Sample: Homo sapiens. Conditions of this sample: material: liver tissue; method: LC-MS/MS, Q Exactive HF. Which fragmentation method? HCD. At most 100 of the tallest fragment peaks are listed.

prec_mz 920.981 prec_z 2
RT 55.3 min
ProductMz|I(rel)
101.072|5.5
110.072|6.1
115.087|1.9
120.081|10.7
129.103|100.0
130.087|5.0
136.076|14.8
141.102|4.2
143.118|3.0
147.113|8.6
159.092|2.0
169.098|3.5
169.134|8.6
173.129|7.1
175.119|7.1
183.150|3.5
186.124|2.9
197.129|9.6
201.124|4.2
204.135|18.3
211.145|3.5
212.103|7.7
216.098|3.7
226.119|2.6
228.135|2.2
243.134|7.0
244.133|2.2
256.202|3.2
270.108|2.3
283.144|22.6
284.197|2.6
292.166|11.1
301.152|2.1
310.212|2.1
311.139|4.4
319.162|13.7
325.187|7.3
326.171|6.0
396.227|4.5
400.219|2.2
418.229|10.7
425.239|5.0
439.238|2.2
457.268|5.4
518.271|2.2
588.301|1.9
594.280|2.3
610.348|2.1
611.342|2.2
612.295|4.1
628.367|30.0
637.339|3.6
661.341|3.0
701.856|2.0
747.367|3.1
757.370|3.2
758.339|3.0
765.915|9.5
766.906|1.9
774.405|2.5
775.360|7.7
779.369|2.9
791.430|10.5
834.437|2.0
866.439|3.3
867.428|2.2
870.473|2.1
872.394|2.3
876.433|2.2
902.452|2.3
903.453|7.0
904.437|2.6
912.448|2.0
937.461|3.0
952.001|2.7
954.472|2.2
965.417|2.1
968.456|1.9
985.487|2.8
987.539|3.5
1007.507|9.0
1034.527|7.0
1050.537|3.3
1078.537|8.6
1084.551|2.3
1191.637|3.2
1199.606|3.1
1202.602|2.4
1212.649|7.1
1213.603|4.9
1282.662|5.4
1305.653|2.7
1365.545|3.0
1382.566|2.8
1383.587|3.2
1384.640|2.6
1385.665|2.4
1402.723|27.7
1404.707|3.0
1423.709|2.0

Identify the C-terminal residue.
Lysine (K)

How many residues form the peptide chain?
16 residues.

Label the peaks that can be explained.
120.081 -> imm. F, 129.103 -> y1-H2O, 130.087 -> y1-NH3, 136.076 -> imm. Y, 147.113 -> y1, 183.150 -> PI-CO internal, 186.124 -> y2-H2O, 204.135 -> y2, 211.145 -> PI internal, 212.103 -> PN internal, 228.135 -> NL internal, 283.144 -> a2, 292.166 -> YK internal, 301.152 -> y3-H2O, 310.212 -> PIV internal, 311.139 -> b2, 319.162 -> y3, 325.187 -> PNL internal, 396.227 -> PNLA internal, 400.219 -> y4-H2O, 418.229 -> y4, 425.239 -> PIVD internal, 439.238 -> b3, 518.271 -> b4-H2O, 610.348 -> y6-H2O, 611.342 -> y6-NH3, 612.295 -> PNLASE internal, 628.367 -> y6, 701.856 -> y13^2, 765.915 -> y14^2, 774.405 -> y7-NH3, 791.430 -> y7, 834.437 -> b7, 902.452 -> y8-H2O, 903.453 -> y8-NH3, 912.448 -> precursor-NH3^2, 1007.507 -> y9, 1050.537 -> b9, 1078.537 -> y10, 1191.637 -> y11, 1213.603 -> b10, 1305.653 -> y12, 1402.723 -> y13, 1423.709 -> b12

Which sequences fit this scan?
FYKPNLASEYPIVDGK [99%]

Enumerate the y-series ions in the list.
y1, y2, y3, y4, y6, y7, y9, y10, y11, y12, y13 and y14.